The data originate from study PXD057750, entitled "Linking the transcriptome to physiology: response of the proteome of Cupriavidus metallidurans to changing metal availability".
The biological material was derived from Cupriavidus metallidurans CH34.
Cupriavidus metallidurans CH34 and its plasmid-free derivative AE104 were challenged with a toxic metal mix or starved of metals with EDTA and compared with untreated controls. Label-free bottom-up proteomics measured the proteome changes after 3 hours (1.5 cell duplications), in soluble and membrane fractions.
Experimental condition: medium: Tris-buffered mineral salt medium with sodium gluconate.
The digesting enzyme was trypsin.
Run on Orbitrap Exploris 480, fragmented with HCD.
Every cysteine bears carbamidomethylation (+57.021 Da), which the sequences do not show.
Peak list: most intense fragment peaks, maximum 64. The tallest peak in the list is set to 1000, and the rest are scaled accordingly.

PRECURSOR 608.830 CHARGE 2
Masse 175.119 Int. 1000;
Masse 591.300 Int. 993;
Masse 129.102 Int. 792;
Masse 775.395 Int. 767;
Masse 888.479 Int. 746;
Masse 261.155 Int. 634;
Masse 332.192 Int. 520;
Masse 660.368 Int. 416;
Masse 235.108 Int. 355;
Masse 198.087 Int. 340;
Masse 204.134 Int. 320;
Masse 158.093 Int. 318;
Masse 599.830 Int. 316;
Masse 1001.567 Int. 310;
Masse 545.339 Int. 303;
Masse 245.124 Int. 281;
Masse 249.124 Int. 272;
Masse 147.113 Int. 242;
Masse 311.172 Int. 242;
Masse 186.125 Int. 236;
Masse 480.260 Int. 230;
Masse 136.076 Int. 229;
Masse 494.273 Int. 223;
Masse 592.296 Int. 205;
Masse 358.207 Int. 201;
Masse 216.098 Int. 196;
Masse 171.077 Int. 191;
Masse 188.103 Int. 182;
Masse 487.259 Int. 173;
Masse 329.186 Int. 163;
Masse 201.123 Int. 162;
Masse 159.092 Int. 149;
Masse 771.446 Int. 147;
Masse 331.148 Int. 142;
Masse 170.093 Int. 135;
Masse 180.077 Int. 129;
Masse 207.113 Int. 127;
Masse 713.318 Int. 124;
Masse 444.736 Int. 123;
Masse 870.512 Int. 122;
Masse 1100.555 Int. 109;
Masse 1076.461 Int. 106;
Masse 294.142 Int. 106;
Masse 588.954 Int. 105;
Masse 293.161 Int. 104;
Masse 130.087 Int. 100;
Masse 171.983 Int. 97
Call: QSIIDDELKR
How sure: 99%
Competing matches: none found
Chemical formula: C51H89N15O19
Calculated mass: 1215.6459 Da
Matched intensity: 41%
Backbone bonds with an ion: 6 of 9
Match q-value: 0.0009
Species: Cupriavidus metallidurans
Stretches of unproven order: Q1-S2, E7-K9
Annotation: 175.12 = y1; 545.34 = y4; 660.37 = y5; 775.40 = y6; 888.48 = y7; 1001.57 = y8; 216.10 = b2; 329.19 = b3; 158.09 = y1-NH3; 198.09 = b2-H2O; 311.17 = b3-H2O; 188.10 = a2; 599.83 = prec-H2O(2+); 201.12 = internal SI